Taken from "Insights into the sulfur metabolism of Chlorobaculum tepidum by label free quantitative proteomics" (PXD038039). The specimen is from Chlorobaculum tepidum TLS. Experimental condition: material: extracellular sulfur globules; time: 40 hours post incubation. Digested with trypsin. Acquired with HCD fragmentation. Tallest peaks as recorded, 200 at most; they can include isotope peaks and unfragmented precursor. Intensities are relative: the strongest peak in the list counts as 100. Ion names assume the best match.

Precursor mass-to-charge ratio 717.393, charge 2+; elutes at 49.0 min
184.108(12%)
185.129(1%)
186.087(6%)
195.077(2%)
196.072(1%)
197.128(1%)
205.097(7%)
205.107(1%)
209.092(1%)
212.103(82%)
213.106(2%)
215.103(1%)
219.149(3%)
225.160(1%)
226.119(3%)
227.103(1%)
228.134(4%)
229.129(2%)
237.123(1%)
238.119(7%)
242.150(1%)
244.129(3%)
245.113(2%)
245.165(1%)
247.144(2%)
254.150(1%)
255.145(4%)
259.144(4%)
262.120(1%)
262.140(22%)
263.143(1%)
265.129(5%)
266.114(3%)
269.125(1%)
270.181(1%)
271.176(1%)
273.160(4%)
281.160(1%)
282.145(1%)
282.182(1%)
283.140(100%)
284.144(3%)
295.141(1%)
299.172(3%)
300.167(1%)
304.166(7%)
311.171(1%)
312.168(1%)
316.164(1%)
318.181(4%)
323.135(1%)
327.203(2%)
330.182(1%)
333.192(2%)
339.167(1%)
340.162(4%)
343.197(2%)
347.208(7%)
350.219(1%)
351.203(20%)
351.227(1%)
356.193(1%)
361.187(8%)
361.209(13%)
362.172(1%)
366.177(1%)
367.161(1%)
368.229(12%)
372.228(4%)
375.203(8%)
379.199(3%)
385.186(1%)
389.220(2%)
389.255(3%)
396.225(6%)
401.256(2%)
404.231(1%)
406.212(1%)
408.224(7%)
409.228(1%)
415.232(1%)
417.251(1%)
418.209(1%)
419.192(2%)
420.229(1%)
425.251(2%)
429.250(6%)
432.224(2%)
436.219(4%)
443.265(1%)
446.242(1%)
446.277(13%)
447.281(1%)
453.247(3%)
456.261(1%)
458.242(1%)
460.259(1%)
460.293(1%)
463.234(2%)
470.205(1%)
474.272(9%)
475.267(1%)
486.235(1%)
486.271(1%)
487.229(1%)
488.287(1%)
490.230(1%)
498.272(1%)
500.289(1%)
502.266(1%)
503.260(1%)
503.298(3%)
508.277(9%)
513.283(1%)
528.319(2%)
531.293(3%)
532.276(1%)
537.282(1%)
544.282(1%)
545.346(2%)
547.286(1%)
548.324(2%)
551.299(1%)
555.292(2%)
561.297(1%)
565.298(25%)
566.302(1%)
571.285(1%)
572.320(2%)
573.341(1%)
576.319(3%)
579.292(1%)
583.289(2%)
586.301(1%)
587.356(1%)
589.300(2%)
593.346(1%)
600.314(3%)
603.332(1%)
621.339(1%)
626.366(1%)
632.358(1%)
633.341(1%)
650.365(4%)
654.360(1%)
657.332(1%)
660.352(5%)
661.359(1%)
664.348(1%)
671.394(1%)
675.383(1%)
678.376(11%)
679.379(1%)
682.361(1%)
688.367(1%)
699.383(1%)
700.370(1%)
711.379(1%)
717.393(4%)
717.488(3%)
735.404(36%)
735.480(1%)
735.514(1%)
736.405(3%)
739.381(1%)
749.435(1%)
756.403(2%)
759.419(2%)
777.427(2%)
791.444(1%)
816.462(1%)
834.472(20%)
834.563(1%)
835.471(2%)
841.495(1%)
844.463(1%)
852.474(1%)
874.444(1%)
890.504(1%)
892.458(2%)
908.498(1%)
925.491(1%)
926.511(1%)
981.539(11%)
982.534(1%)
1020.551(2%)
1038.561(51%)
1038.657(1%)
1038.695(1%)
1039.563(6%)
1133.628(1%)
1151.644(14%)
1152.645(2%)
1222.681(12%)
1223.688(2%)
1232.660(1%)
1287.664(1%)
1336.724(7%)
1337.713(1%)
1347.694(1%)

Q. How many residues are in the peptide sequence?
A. Length: 14 residues.

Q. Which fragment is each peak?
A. y_2 = 262.140, y_3 = 361.209, y_4 = 508.277, y_5 = 565.298, y_6 = 678.376, y_7 = 735.404, y_8 = 834.472, y_9 = 981.539, y_10 = 1038.561, y_11 = 1151.644, y_12 = 1222.681, y_13 = 1336.724, b_2 = 212.103, b_3 = 283.140, b_4 = 396.225, b_5 = 453.247, b_6 = 600.314, b_7 = 699.383, b_8 = 756.403, b_10 = 926.511, b_13 = 1287.664, y_2-H2O = 244.129, y_2-NH3 = 245.113, y_3-H2O = 343.197, y_5-H2O = 547.286, y_8-H2O = 816.462, y_10-H2O = 1020.551, y_11-H2O = 1133.628, y_12-NH3++ = 603.332, y_13-NH3++ = 660.352, b_2-NH3 = 195.077, b_3-H2O = 265.129, b_3-NH3 = 266.114, b_4-NH3 = 379.199, b_5-NH3 = 436.219, b_6-NH3 = 583.289, b_7-NH3 = 682.361, b_8-NH3 = 739.381, b_10-H2O = 908.498, a_2 = 184.108, a_3 = 255.145, a_4 = 368.229, a_5 = 425.251, a_6 = 572.320, precursor++ = 717.393, internal AI = 185.129, internal NA = 186.087, internal GF = 205.097, internal VD = 215.103, internal FV-CO = 219.149, internal GLG = 228.134, internal AIG = 242.150, internal FV = 247.144, internal VGL = 270.181, internal NAI = 299.172, internal GFV = 304.166, internal IGF = 318.181, internal VGLG = 327.203, internal NAIG = 356.193, internal GFVG = 361.187, internal FVD = 362.172, internal GLGF = 375.203, internal AIGF = 389.220, internal IGFV = 417.251, internal GFVD = 419.192, b_2 M+1 = 213.106, y_2 M+1 = 263.143, b_3 M+1 = 284.144, y_5 M+1 = 566.302, y_6 M+1 = 679.379, y_7 M+1 = 736.405, y_8 M+1 = 835.471, y_9 M+1 = 982.534, y_10 M+1 = 1039.563, y_11 M+1 = 1152.645, y_12 M+1 = 1223.688

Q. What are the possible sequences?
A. PNAIGFVGLGFVDK [99%]

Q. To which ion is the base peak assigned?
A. What appears at m/z 283.140 is b_3, namely the first 3 residues (PNA), charge 1+.

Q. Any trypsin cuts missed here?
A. No missed sites.

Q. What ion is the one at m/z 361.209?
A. The peak at m/z 361.209 comes from y_3, that is, the last 3 residues (VDK), charge 1+.